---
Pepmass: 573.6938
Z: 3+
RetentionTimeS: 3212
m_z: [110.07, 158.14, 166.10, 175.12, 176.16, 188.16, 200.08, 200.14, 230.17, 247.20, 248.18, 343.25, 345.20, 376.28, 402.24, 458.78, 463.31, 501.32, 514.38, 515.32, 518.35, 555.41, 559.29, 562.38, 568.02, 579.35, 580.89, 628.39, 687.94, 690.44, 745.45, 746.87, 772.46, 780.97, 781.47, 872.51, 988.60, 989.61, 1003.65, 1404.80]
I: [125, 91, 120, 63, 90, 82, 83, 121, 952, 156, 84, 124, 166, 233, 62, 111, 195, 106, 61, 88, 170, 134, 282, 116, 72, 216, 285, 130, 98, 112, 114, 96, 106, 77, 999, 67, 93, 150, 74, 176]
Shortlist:
1. [+229.1629]-N[+0.9840]VDK[+229.1629]IQVSK[+229.1629] - 99%
Modified residues: a TMT 6/10/11-plex tag on the N-terminus, deamidation on N1, a TMT 6/10/11-plex tag on K4 and a TMT 6/10/11-plex tag on K9; Chemical formula: C68[13C]12H138N15[15N]3O22; Matched intensity: 44%; Backbone bonds with an ion: 7 of 8; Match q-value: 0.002; Protein: High molecular weight rhoptry protein 2 (RhopH2, Q8I060); Protein positions: 314-322; Neutral mass: 1718.060 Da; Order not fixed by the main ion series: V2-D3
Fragment ions: 230.17 is whole tag, 580.89 is y6^2+, 559.29 is b3, 376.28 is y1, 579.35 is b6^2+, 463.31 is y2, 345.20 is b1, 562.38 is y3, 690.44 is y4, 458.78 is b4^2+, 687.94 is y8^2+, 515.32 is b5^2+, 568.02 is precursor-NH3^3+

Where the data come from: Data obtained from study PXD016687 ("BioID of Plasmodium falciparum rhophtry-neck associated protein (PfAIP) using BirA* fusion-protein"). Organism of origin: Plasmodium falciparum. Sample conditions: material: schizont-infected erythrocytes; genotype: PfAIP-2xFKBP-GFP with mCherry-FRB-BirA* ligase; extract: streptavidin enrichment of biotinylated proteins; method: TMT labelling, nanoLC-MS/MS Q Exactive Plus, positive DDA; mixed samples: rapalog-treated and untreated. Protease used: trypsin.